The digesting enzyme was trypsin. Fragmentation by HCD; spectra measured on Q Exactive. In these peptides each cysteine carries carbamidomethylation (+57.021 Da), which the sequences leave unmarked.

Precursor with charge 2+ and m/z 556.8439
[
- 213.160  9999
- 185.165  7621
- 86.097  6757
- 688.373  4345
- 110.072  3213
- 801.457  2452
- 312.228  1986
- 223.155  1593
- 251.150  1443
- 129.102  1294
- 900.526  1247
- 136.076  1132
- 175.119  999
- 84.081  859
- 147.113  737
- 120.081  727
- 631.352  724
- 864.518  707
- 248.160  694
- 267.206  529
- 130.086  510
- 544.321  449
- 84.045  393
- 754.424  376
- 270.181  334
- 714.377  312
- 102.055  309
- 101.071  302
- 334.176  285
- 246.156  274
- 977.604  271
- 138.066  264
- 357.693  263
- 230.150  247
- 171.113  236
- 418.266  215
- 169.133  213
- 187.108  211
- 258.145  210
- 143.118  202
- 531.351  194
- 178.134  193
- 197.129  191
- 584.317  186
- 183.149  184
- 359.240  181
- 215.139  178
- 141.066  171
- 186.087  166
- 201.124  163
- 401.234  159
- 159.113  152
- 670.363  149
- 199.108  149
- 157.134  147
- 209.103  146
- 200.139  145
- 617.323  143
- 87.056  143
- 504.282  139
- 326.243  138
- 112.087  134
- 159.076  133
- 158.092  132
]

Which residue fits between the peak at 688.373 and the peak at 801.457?
Measured gap 113.084 versus residue mass 113.084: a match to leucine or isoleucine (L/I).

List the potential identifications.
1) VLVLGSGQLAR - 0.99

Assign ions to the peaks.
imm. Q-NH3 84.05, imm. L/I 86.10, imm. Q 101.07, imm. R-NH3 112.09, LG-CO internal 143.12, y1-NH3 158.09, LG internal 171.11, y1 175.12, a2 185.17, GQ internal 186.09, b2 213.16, y2 246.16, LGS internal 258.15, VLG internal 270.18, b3 312.23, LVL internal 326.24, y3 359.24, y8++ 401.23, y5 544.32, y6 631.35, y7-H2O 670.36, y7 688.37, y8 801.46, y9 900.53
Probably co-isolated: HLGYILGITK, 2+, precursor 557.84. Ions: y1 147.11, y2 248.16, b2 251.15, y4 418.27, y5 531.35, b5 584.32, b7 754.42, y8 864.52, y9 977.60